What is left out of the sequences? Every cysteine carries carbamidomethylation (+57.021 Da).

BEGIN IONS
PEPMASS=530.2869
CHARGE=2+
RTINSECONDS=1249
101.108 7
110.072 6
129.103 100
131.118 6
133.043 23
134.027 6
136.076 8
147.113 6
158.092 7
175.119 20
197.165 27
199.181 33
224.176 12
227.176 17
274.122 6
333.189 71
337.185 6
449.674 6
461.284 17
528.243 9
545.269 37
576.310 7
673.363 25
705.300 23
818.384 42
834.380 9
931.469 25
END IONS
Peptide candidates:
1. KLLCPDGTR, 99%
Modifications: only the fixed ones | Calculated mass: 1058.5543 Da | Error: +4.7 ppm | Explained intensity: 59% | Backbone bonds with an ion: 6 of 8 | Peptide ends: one end was not made by the enzyme
Peak assignments:
101.108,a_1
133.043,imm(C(cam))
158.092,y_1-NH3
175.119,y_1
199.181,internal LL-CO
224.176,b_2-H2O
227.176,internal LL
274.122,internal LC
333.189,y_3
528.243,y_5-NH3
545.269,y_5
705.300,y_6
818.384,y_7
931.469,y_8

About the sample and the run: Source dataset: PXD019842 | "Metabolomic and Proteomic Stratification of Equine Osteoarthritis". The sample comes from Equus caballus. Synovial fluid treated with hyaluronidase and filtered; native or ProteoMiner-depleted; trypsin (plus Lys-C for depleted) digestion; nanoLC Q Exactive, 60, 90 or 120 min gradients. Recorded for this sample: material: synovial fluid; extract: native (no depletion). The proteins underwent trypsin digestion. What were the spectra measured on? Q Exactive.